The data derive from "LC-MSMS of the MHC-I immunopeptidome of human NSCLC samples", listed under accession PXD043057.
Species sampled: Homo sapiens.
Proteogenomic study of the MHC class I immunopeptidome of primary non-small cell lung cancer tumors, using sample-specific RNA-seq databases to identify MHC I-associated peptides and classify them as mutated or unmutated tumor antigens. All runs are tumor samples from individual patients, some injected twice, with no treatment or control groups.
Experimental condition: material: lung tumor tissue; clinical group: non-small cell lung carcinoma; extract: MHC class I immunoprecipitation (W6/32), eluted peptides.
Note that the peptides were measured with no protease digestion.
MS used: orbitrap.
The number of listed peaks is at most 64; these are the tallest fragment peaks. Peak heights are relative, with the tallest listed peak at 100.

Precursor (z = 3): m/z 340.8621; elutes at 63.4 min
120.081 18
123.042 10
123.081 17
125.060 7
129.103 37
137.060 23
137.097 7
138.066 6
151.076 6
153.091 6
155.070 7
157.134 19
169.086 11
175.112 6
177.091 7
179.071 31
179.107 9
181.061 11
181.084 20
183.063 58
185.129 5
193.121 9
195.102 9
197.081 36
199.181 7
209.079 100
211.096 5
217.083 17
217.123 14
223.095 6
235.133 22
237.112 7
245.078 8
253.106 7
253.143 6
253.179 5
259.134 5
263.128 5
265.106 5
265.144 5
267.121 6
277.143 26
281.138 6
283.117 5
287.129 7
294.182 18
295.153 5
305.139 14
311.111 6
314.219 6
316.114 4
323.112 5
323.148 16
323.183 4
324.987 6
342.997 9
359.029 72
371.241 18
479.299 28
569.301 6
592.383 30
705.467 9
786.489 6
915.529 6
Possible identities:
#1 DEALIGKKF: 0.90
Mods: none
Monoisotopic mass: 1019.5651 Da
Error: -0.7 ppm
Share of listed intensity explained: 14%
Backbone bonds with an ion: 5 of 8
Protein match: Chromodomain-helicase-DNA-binding protein 2 (CHD2, O14647)
Organism: Homo sapiens
Fragment assignments:
120.081 18 imm(F)
123.042 10 none
123.081 17 none
125.060 7 none
129.103 37 none
137.060 23 none
137.097 7 none
138.066 6 none
151.076 6 none
153.091 6 none
155.070 7 none
157.134 19 none
169.086 11 none
175.112 6 none
177.091 7 none
179.071 31 none
179.107 9 none
181.061 11 none
181.084 20 none
183.063 58 none
185.129 5 none
193.121 9 none
195.102 9 none
197.081 36 none
199.181 7 none
209.079 100 none
211.096 5 none
217.083 17 a2
217.123 14 none
223.095 6 none
235.133 22 none
237.112 7 none
245.078 8 b2
253.106 7 none
253.143 6 none
253.179 5 none
259.134 5 none
263.128 5 none
265.106 5 none
265.144 5 none
267.121 6 none
277.143 26 none
281.138 6 none
283.117 5 none
287.129 7 none
294.182 18 y2
295.153 5 none
305.139 14 none
311.111 6 none
314.219 6 none
316.114 4 b3
323.112 5 none
323.148 16 none
323.183 4 none
324.987 6 none
342.997 9 none
359.029 72 none
371.241 18 none
479.299 28 y4
569.301 6 none
592.383 30 y5
705.467 9 y6
786.489 6 none
915.529 6 none